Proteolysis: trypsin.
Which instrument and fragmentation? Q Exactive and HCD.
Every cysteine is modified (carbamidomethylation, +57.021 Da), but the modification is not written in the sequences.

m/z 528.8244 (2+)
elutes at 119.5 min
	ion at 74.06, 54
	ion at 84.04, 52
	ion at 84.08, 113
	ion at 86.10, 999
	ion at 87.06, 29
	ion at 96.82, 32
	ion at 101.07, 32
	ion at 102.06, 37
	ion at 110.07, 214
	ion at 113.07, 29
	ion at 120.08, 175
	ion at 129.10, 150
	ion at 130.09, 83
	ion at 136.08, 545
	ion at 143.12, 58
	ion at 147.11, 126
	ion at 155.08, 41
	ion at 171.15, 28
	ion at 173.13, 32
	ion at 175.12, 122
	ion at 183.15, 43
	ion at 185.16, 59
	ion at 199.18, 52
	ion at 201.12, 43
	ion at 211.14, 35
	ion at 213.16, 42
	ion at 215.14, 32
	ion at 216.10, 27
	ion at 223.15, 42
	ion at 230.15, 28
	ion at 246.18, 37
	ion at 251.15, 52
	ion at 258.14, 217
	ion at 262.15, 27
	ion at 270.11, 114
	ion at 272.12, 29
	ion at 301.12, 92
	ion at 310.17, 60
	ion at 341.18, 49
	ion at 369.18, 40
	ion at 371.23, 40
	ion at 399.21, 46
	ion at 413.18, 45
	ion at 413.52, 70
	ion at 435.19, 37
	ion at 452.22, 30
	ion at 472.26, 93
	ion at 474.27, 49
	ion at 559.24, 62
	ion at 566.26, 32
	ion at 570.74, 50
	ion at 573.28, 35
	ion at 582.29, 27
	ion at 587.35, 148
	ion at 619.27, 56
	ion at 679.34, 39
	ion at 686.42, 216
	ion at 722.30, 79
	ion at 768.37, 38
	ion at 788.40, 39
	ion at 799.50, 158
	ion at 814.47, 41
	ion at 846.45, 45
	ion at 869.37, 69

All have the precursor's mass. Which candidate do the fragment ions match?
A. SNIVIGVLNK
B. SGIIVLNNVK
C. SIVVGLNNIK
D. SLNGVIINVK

Best fit: B
Compare the matched b and y ions: 1 for A, 8 for B, 2 for C and 3 for D.

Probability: 99%
Ion assignments:
84.08	imm. K-NH3
86.10	imm. L/I
87.06	imm. N
129.10	y1-H2O
130.09	y1-NH3
147.11	y1
230.15	a3
246.18	y2
258.14	b3
371.23	b4
474.27	y4
587.35	y5
686.42	y6
799.50	y7